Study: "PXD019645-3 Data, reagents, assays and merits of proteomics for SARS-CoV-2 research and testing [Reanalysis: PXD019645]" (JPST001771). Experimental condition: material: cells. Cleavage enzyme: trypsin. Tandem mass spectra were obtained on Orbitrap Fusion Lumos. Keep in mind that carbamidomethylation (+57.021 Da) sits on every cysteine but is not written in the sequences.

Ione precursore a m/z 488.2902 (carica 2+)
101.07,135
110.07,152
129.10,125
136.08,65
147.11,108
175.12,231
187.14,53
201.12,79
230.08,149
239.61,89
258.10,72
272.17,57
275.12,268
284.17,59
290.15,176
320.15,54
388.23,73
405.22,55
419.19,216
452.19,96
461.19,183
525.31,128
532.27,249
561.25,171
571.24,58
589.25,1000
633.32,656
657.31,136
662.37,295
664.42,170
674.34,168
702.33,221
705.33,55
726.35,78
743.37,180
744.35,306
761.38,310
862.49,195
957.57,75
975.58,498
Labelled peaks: 147.11 [y1 +K] | 284.17 [y2 +H] | 525.31 [y4 +LQ] | 662.37 [y5 +H] | 388.23 [y6(2+) +I] | 862.49 [y7 +S] | 201.12 [b2 +LS] | 129.10 [y1-H2O] | 975.58 [p] | 101.07 [immonium Q] | 110.07 [immonium H]
Possible identities:
1. LSIHLQHK - probable
PTMs: none | Theoretical neutral mass: 974.5661 Da | Precursor error: -0.3 ppm | Share of listed intensity explained: 25% | Bond coverage: 6 of 7 | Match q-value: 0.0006